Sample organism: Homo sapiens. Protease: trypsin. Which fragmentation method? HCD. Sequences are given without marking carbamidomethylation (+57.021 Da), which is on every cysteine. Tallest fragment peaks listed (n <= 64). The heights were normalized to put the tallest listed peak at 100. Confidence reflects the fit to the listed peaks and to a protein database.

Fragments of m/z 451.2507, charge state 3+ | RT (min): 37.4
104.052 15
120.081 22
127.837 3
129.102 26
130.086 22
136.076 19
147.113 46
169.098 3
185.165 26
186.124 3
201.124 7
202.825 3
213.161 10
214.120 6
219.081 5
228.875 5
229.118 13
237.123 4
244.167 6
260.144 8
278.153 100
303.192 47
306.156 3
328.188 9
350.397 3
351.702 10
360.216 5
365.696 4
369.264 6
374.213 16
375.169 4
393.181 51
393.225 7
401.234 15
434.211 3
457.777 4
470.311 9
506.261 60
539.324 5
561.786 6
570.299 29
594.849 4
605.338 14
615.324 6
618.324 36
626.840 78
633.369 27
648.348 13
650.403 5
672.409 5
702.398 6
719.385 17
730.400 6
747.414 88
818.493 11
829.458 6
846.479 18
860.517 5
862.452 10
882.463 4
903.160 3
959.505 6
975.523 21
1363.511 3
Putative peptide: VLRTYNVLDMK, probability 99%
Elemental formula: C60H102N16O17S
Precursor error: -2.0 ppm
Neutral mass: 1350.730 Da
Residues whose order the peaks leave open: none
What each peak is: 104.052 M immonium, 129.102 y1-H2O, 130.086 y1-NH3, 136.076 Y immonium, 147.113 y1, 185.165 a2, 186.124 NV-CO internal, 201.124 LD-CO internal, 213.161 b2, 214.120 NV internal, 229.118 LD internal, 260.144 y2-H2O, 278.153 y2, 328.188 VLD internal, 365.696 b6-NH3++, 369.264 b3, 374.213 b6++, 375.169 y3-H2O, 393.181 y3, 470.311 b4, 506.261 y4, 561.786 y9-NH3++, 570.299 y9++, 605.338 y5, 618.324 y10-NH3++, 626.840 y10++, 633.369 b5, 719.385 y6, 730.400 b6-NH3, 747.414 b6, 818.493 a7, 829.458 b7-NH3, 846.479 b7